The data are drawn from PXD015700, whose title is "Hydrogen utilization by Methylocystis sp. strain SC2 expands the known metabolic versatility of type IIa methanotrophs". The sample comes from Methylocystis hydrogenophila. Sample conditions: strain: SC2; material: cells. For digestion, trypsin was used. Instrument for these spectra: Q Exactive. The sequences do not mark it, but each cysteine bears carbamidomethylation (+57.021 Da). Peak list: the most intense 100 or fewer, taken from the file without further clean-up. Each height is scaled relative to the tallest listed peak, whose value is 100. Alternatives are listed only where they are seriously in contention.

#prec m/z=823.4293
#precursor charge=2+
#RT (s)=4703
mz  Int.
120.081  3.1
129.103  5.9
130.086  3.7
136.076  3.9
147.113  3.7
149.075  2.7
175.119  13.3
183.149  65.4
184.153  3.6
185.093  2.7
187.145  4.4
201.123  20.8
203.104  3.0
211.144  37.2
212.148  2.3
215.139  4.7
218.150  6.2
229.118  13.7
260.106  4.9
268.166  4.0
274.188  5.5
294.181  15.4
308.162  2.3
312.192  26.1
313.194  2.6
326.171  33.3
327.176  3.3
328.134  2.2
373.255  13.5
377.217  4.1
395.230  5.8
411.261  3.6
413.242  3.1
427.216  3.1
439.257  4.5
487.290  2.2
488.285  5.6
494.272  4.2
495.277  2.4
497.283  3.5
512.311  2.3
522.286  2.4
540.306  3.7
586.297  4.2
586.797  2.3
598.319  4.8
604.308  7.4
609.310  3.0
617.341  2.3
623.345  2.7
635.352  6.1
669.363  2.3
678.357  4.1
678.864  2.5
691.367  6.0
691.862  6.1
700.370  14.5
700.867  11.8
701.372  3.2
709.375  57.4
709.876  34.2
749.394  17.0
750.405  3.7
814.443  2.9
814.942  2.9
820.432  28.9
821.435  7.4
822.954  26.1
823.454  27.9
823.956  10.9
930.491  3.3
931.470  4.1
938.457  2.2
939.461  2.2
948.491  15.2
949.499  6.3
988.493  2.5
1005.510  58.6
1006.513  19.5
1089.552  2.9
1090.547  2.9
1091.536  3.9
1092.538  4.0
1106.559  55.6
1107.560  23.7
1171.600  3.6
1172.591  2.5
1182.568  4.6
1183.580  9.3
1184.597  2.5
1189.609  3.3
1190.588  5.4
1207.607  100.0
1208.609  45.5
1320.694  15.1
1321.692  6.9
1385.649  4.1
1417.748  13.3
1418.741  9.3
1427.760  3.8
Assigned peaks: y_1 +R at 175.119, y_2 +V at 274.188, y_3 +V at 373.255, y_4 +D at 488.285, y_5 +F at 635.352, y_6 +N at 749.394, y_7 +A at 820.432, y_8 +Q at 948.491, y_9 +G at 1005.510, y_10 +T at 1106.559, y_11 +T at 1207.607, y_11^2 at 604.308, y_12 +I at 1320.694, y_13 +P at 1417.748, y_13^2 at 709.375, b_2 +DL at 229.118, b_3 +P at 326.171, b_4 +I at 439.257, b_5 +T at 540.306, y_5-H2O at 617.341, y_8-NH3 at 931.470, y_9-NH3 at 988.493, y_11-NH3 at 1190.588, y_13-H2O^2 at 700.370, b_3-H2O at 308.162, b_6-H2O at 623.345, a_2 at 201.123, a_4 at 411.261, a_5 at 512.311, internal LP-CO at 183.149, internal TT-H2O at 185.093, internal IT-CO at 187.145, internal TT at 203.104, internal LP at 211.144, internal IT at 215.139, internal PIT-H2O at 294.181, internal PIT at 312.192, internal PITT at 413.242, internal PITTGQ at 598.319, imm. F at 120.081, internal LP-CO M+1 at 184.153, internal LP M+1 at 212.148, internal PIT M+1 at 313.194, b_3 M+1 at 327.176, y_13-H2O^2 M+1 at 700.867, y_13-H2O^2 M+2 at 701.372, y_13^2 M+1 at 709.876, y_7 M+1 at 821.435, y_8 M+1 at 949.499, y_9 M+1 at 1006.513, y_10 M+1 at 1107.560, y_11 M+1 at 1208.609, y_12 M+1 at 1321.692, y_13 M+1 at 1418.741
Proposed sequence: DLPITTGQANFDVVR [firm, 99%]
Mods: none
Molecular formula: C72H116N20O24
Mass error: -1.9 ppm
Matched intensity: 80%
Bond coverage: 13 of 14
Measured neutral mass: 1644.844 Da
Order taken from the database: D1-L2